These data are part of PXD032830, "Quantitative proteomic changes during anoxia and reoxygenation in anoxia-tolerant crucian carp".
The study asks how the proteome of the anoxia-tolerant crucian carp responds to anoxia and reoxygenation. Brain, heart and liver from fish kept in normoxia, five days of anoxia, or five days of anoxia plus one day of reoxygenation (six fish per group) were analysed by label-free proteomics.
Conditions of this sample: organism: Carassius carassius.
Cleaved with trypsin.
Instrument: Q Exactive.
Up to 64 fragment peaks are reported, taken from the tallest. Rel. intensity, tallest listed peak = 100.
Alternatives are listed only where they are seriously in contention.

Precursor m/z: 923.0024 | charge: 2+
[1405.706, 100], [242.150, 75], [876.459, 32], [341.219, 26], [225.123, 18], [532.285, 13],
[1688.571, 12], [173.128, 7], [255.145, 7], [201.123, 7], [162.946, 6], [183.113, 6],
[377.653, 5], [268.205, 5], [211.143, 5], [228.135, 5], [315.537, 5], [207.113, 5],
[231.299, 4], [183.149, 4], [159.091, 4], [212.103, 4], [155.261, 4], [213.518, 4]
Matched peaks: [(173.13, "LS-CO internal"), (183.11, "LS-H2O internal"), (183.15, "PL-CO internal"), (201.12, "LS internal"), (211.14, "PL internal"), (225.12, "b2-NH3"), (228.14, "QV internal"), (242.15, "b2"), (341.22, "b3"), (876.46, "y7"), (1405.71, "y12")]
First choice: LQVVPLFGDMQIELSR
Estimated probability: 0.90
Modified residues: none
Molecular formula: C83H137N21O24S
Theoretical neutral mass: 1843.9866 Da
Explained intensity: 79%
Stretches of unproven order: L1-Q2, P5-D9, M10-R16